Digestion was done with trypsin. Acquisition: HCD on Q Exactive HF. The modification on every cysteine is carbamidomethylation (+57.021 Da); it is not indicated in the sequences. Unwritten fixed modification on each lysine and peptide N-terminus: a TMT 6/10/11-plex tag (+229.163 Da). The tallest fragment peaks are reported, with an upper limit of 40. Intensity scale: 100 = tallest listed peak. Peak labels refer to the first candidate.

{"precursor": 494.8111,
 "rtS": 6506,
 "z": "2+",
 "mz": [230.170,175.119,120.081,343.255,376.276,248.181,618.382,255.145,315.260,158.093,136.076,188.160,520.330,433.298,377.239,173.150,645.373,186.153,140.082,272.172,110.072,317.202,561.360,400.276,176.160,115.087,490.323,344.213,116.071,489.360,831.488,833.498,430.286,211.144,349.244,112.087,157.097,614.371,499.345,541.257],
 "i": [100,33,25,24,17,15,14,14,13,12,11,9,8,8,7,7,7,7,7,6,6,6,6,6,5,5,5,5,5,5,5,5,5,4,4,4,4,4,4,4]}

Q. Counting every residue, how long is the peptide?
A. It has 7 residues.

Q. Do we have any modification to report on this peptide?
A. No.

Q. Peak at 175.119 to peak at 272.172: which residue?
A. The gap amounts to 97.053; the matching residue is proline (P) at residue mass 97.053.

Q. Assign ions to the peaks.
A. 175.119 y1+, 272.172 y2+, 377.239 b1+, 490.323 b2+, 561.360 b3+, 618.382 b4+, 158.093 y1-NH3+, 255.145 y2-NH3+, 349.244 a1+, 112.087 R-NH3 immonium, 120.081 F immonium, 230.170 intact tag

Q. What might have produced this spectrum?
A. FLAGVPR
Conf.: 0.99

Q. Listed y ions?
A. y1 and y2.

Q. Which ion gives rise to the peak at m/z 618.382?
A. Ion b4+ is the peak at m/z 618.382: the first 4 residues (FLAG), charge 1+.